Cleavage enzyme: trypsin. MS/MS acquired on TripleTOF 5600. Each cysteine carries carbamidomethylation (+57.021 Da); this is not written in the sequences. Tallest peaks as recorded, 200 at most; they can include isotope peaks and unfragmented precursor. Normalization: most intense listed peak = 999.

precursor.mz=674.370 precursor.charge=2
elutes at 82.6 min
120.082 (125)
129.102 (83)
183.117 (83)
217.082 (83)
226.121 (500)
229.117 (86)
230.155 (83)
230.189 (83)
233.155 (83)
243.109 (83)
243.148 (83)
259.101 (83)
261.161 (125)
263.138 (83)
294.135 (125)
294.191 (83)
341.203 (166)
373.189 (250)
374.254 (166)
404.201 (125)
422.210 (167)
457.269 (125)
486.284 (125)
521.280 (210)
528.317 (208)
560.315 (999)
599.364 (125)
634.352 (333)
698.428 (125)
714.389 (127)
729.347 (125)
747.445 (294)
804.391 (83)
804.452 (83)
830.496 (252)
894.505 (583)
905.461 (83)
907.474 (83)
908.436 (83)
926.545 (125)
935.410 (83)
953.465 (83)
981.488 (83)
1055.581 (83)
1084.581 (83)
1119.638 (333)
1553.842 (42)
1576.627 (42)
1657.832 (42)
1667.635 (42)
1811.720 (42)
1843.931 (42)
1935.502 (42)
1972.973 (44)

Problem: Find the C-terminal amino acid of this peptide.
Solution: K = lysine.

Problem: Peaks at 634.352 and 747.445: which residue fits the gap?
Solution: Between the peaks lies a gap of 113.093, matching leucine or isoleucine (L/I), for which the residue mass is 113.084.

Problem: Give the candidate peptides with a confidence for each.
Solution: {"LDPQFLLVQM(ox)K": "99%"}

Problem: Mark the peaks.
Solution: 120.082 imm F | 129.102 y1-H2O | 226.121 int. PQ | 229.117 b2 | 261.161 int. FL | 373.189 int. PQF | 404.201 y3-H2O | 422.210 y3 | 521.280 y4 | 528.317 y9-CH4SO 2+ | 560.315 y9 2+ | 634.352 y5 | 698.428 int. PQFLLV | 714.389 b6 | 747.445 y6 | 894.505 y7 | 926.545 b8 | 1119.638 y9

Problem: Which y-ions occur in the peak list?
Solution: y3, y4, y5, y6, y7 and y9.